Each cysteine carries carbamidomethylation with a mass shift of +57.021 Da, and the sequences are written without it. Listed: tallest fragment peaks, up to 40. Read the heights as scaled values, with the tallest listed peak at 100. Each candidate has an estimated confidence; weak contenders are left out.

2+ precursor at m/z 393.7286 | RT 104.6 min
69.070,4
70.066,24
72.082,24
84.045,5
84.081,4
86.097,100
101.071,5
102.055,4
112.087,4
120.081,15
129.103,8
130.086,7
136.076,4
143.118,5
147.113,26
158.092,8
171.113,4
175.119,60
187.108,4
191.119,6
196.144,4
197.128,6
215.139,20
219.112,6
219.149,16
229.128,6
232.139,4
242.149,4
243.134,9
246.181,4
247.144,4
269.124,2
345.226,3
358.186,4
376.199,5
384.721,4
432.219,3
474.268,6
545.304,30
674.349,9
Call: AVAAELGR (0.60); or VAALAEGR (0.10); or QIAELGR (0.10)
Fragment annotation under the best match:
86.10 → immonium L/I
175.12 → y1
545.30 → y5
72.08 → immonium V
215.14 → internal-EL-28
243.13 → internal-EL
158.09 → y1-17
474.27 → y4
143.12 → a2
84.05 → immonium E-18
112.09 → immonium R-17
171.11 → b2
102.06 → immonium E
232.14 → y2
242.15 → b3
384.72 → prec-18^2+
345.23 → y3

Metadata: Origin (species): Felis catus. Experimental condition: material: brain tissue; health: healthy. Digestion was done with trypsin. Instrument = Q Exactive HF; fragmentation = HCD.